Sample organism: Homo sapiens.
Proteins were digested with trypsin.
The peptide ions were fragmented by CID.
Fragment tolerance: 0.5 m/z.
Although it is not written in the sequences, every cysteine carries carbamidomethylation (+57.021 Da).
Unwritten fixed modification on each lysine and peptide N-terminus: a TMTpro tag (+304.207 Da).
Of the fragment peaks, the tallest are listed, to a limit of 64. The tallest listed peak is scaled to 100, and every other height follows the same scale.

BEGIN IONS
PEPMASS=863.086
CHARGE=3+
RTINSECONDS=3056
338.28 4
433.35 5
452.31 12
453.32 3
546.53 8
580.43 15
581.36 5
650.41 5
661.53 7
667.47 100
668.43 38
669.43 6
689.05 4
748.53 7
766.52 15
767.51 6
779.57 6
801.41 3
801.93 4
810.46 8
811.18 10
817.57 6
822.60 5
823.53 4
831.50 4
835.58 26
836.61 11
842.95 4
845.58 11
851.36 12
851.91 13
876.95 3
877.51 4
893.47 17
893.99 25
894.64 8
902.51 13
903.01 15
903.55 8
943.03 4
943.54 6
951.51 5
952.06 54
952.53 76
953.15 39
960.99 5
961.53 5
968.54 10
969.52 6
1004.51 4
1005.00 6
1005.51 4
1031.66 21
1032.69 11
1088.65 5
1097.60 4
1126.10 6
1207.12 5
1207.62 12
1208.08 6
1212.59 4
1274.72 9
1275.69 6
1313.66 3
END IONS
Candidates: {"QIDSSPVGGETDETTVSQNYR": 0.99}
PTMs: only the fixed ones | Molecular formula: C101[13C]7H172N28[15N]2O43 | Bonds covered: 17 of 20 | From protein: Protein transport protein Sec16A (SEC16A, O15027) | Residues: 565-585 | Protein's organism: Homo sapiens
Matched peaks: 338.28 [y2]; 433.35 [b1]; 452.31 [y3]; 453.32 [y3 13C]; 546.53 [b2]; 580.43 [y4]; 581.36 [y4 13C]; 650.41 [y5-NH3]; 661.53 [b3]; 667.47 [y5]; 668.43 [y5 13C]; 748.53 [b4]; 766.52 [y6]; 767.51 [y6 13C]; 810.46 [b13++]; 817.57 [b5-H2O]; 835.58 [b5]; 836.61 [b5 13C]; 851.91 [b14-H2O++]; 876.95 [y16++]; 902.51 [b15-H2O++]; 951.51 [y8-NH3]; 952.06 [b16-H2O++]; 968.54 [y8]; 969.52 [y8 13C]; 1031.66 [b7]; 1032.69 [b7 13C]; 1088.65 [b8]; 1097.60 [y9]; 1207.12 [b20++]; 1212.59 [y10]; 1274.72 [b10]; 1275.69 [b10 13C]; 1313.66 [y11]